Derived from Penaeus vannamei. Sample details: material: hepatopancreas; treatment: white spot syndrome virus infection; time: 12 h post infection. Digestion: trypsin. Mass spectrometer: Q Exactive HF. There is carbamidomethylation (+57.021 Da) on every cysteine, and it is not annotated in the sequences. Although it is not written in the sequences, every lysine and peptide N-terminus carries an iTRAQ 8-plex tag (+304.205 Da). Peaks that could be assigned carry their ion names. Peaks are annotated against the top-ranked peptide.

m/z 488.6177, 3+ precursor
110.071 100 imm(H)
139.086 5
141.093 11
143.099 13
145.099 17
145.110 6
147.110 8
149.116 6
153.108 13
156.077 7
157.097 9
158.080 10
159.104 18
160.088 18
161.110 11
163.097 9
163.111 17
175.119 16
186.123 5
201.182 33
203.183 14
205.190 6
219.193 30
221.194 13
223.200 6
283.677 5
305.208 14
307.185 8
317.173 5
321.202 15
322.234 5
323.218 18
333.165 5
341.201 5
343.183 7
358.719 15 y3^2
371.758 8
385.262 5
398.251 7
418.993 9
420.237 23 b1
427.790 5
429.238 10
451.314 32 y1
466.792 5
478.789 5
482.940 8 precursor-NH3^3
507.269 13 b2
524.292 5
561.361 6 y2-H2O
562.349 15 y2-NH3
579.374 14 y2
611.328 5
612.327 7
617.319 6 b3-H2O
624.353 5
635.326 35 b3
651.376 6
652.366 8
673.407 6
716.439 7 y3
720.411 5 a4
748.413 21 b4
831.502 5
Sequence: DSQLHQK
Estimated confidence: 99%
Formula: C49[13C]14H106N18[15N]2O19; Calculated mass: 1462.8353 Da; Error: -2.8 ppm; Explained intensity: 38%; Bonds covered: 6 of 6; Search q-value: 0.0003; Protein: Kinesin-like protein (C7M84_001927, A0A423TSE4); Residues: 541-547; Residues whose order the peaks leave open: none